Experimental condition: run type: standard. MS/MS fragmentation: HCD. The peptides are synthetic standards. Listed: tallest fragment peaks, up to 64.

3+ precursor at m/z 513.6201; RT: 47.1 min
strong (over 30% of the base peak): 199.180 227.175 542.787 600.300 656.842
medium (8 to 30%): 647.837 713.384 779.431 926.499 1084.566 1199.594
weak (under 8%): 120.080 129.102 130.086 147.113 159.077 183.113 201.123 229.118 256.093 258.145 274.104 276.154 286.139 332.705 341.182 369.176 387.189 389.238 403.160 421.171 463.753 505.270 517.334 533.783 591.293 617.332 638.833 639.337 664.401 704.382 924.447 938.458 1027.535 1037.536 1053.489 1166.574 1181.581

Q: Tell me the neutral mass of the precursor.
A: 1537.838 Da, obtained as 3 × (m/z − 1.00728).

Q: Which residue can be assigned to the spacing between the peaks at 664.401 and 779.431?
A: With a residue mass of 115.027, aspartate (D) matches the gap of 115.030.

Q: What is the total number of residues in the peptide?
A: Peptide length = 13 residues.

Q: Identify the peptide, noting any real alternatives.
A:
1. LIIDGTFDFKLEK (0.99)

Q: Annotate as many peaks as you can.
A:
147.113 y1
276.154 y2
389.238 y3
517.334 y4
664.401 y5
332.705 y5²⁺
779.431 y6
926.499 y7
463.753 y7²⁺
1027.535 y8
1084.566 y9
542.787 y9²⁺
1199.594 y10
600.300 y10²⁺
656.842 y11²⁺
713.384 y12²⁺
227.175 b2
129.102 y1-H2O
130.086 y1-NH3
258.145 y2-H2O
505.270 y8-H2O²⁺
533.783 y9-H2O²⁺
1181.581 y10-H2O
591.293 y10-H2O²⁺
647.837 y11-H2O²⁺
704.382 y12-H2O²⁺
199.180 a2
159.077 internal GT
201.123 internal ID-CO
229.118 internal ID
256.093 internal DGT-H2O
274.104 internal DGT
286.139 internal IDG
387.189 internal IDGT
421.171 internal DGTF
120.080 immonium F

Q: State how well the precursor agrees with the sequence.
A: Computed m/z 513.6203, giving -0.5 ppm error.